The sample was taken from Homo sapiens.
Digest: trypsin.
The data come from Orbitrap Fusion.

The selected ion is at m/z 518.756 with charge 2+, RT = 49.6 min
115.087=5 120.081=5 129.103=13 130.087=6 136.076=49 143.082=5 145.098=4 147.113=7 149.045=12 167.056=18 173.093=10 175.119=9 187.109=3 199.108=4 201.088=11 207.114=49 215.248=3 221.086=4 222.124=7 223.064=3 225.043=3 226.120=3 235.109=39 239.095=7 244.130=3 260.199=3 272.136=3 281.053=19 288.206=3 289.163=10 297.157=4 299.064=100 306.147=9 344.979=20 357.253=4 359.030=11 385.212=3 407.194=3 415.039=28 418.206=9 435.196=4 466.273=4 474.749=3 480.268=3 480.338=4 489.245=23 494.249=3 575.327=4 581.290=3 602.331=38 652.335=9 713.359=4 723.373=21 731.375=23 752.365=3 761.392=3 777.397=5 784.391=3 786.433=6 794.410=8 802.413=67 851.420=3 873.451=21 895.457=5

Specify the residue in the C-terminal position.
R (arginine).

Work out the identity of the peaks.
802.413 y7 | 136.076 immonium Y | 207.114 a2 | 235.109 b2 | 602.331 y5 | 731.375 y6 | 489.245 y4 | 873.451 y8 | 201.088 int. AE | 289.163 y2 | 173.093 int. AE-CO | 306.147 b3 | 175.119 y1 | 418.206 y3 | 713.359 y6-H2O | 435.196 b4 | 407.194 a4 | 385.212 int. AAEL | 272.136 y2-NH3 | 784.391 y7-H2O

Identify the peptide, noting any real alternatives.
YAAELAENR 99%
Probable second peptide in the scan: AATAAADFTAK, 2+, precursor 519.27. Ions: 143.082 b2 | 147.113 y1 | 244.130 b3 | 466.273 y4 | 652.335 y6 | 723.373 y7 | 794.410 y8 | 895.457 y9